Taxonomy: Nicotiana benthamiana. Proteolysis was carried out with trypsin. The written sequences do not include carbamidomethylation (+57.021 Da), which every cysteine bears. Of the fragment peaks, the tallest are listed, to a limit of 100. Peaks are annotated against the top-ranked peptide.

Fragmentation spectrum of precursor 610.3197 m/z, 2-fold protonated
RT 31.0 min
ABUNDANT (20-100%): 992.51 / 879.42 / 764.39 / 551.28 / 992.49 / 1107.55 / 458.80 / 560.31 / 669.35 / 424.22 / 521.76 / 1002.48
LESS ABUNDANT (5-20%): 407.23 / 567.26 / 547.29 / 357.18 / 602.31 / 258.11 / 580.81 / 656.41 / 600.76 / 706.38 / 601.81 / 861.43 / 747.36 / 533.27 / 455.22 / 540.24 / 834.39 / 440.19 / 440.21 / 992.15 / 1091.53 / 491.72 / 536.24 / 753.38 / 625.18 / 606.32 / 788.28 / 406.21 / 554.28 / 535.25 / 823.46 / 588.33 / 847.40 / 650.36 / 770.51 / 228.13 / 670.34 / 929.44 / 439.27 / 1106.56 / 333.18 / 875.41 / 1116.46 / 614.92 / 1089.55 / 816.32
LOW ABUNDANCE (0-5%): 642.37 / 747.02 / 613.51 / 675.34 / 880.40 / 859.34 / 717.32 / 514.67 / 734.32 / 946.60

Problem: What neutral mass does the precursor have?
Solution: In daltons, 1218.625, from (m/z − 1.00728) × 2.

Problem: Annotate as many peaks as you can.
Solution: [(992.51, "y8"), (879.42, "y7"), (764.39, "y6"), (551.28, "y4"), (669.35, "b6"), (602.31, "prec-NH3++ 13C"), (601.81, "prec-NH3++"), (747.36, "y6-NH3"), (533.27, "y4-H2O"), (440.21, "y7++"), (650.36, "y5"), (1106.56, "y9")]

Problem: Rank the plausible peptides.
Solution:
#1 LNLDNVFEQK - confident, 99%

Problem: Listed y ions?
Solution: y4, y5, y6, y7, y8 and y9.

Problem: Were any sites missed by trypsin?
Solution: No missed cleavages.